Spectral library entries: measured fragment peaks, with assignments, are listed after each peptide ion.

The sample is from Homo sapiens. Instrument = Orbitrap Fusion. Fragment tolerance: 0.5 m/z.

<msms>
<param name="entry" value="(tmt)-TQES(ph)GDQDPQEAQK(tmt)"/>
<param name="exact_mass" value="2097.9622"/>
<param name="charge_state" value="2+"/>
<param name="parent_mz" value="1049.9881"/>
<mz_array>376.19 459.21 504.25 560.32 575.33 588.26 657.23 704.32 829.36 830.27 847.33 909.38 911.46 912.41 923.13 927.35 928.53 929.44 930.52 947.27 951.82 957.42 971.76 975.39 978.69 983.26 985.83 986.90 992.04 1009.88 1010.70 1026.59 1032.08 1040.89 1044.56 1054.37 1055.29 1072.42 1073.42 1090.44 1152.38 1153.43 1154.51 1155.55 1170.30 1171.32 1172.49 1173.59 1269.59 1297.44 1344.55 1345.51 1395.49 1413.56 1426.54 1497.55 1524.52 1542.61 1595.50 1625.61 1723.59 1771.76 1845.73 1846.75</mz_array>
<intensity_array>4 2 4 1 7 5 9 3 16 2 1 1 4 2 1 10 2 100 6 1 2 3 1 1 2 3 2 2 23 5 1 2 5 14 1 3 1 51 5 4 4 1 2 6 39 4 17 2 1 1 9 1 1 4 3 2 3 2 2 3 2 1 2 1</intensity_array>
<annotation>"y1" "b2" "y2" "" "y3" "b3" "b4-98" "y4" "b6-98" "b6-98 M+1" "" "" "y6-18" "" "" "b6" "b6 M+1" "y6" "y6 M+1" "" "" "b7-98" "" "" "" "" "" "" "" "" "" "y7-18" "" "parent-18^2" "" "" "" "b8-98" "b8-98 M+1" "" "b8-18" "" "y8-18" "y8-17" "b8" "b8 M+1" "y8" "y8 M+1" "y9-18" "b10-98" "y10" "y10 M+1" "b10" "y11-98" "b11-98" "b12-98" "b11" "y12-98" "" "b13-98" "b13" "" "" ""</annotation>
</msms>
Posterior probability: 99%